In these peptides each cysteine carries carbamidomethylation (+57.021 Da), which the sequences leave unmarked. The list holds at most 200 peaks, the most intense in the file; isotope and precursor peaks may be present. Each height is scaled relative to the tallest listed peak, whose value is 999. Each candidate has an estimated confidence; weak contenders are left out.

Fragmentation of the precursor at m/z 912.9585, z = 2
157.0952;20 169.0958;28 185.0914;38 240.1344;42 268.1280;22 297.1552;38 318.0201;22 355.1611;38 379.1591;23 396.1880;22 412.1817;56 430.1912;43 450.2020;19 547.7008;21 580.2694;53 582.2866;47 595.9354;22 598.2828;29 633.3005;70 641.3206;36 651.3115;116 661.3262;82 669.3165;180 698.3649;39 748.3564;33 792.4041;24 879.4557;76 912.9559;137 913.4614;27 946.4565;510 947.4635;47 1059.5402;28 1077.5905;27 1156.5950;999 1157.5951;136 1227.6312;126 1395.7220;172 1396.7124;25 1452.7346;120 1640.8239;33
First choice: SPSTGPAAPIPTSPSTSGGR 0.90
Monoisotopic mass: 1823.9014 Da; Precursor error: +0.6 ppm; Bonds covered: 9 of 19; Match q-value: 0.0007; Order not fixed by the main ion series: S1-P2, S3-T4, P6-A7, P11-T12, P14-R20
Fragment annotation:
1156.5950 → y(12)
946.4565 → y(10)
669.3165 → b(8)
1395.7220 → y(15)
912.9559 → p^2+
1157.5951 → y(12) 13C
1227.6312 → y(13)
1452.7346 → y(16)
651.3115 → b(8)-H2O
661.3262 → y(7)
879.4557 → b(10)
412.1817 → b(5)-H2O
580.2694 → b(7)-H2O
947.4635 → y(10) 13C
430.1912 → b(5)
240.1344 → internal PAA
698.3649 → y(15)^2+
355.1611 → b(4)-H2O
185.0914 → b(2)
297.1552 → internal GPAA
641.3206 → y(14)-NH3^2+
748.3564 → y(8)
1640.8239 → y(18)
598.2828 → b(7)
1059.5402 → y(11)
169.0958 → internal PA
913.4614 → p^2+ 13C
157.0952 → a(2)

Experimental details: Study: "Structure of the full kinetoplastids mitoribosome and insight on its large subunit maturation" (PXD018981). Organisms in this study: Leishmania tarentolae and Trypanosoma cruzi cruzi. Cleaved with trypsin. Tandem mass spectra were obtained on Q Exactive.